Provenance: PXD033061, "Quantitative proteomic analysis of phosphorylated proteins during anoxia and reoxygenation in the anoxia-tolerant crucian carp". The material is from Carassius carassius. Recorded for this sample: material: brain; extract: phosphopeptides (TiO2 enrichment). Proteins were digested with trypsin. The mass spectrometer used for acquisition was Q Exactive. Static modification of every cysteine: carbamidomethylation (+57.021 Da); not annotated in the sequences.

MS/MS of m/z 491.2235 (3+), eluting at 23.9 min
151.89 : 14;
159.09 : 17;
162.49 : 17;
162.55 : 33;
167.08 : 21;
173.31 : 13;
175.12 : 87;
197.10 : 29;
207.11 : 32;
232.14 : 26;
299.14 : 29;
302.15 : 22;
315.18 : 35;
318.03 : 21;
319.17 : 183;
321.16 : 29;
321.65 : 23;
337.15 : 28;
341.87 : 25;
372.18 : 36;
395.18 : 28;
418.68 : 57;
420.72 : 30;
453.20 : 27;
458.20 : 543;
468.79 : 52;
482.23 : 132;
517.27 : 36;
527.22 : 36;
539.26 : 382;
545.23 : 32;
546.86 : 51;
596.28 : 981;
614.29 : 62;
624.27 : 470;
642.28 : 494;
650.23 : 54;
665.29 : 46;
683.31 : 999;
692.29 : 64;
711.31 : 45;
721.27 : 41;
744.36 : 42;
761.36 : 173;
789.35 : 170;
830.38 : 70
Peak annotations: y1 175.12; b2-NH3 197.10; y2 232.14; y3-NH3 302.15; a3 315.18; y3 319.17; b6^2+ 321.65; b7^2+ 395.18; b4 458.20; y4 482.23; y5 539.26; y6 596.28; b6-H2O 624.27; b6 642.28; y7-H2O 665.29; y7 683.31; a7 761.36; b7 789.35; y8 830.38
First choice: GREDPSFSGGYSGR (99%)
Mods: none; Theoretical neutral mass: 1470.6488 Da; Precursor error: -0.1 ppm; Share of listed intensity explained: 84%; Bond coverage: 9 of 13; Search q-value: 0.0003; Protein match: Solute carrier family 25 member 46 (LOC113049831, A0A6P6K7B6); Protein positions: 16-29; Order not fixed by the main ion series: G1-D4, P5-S6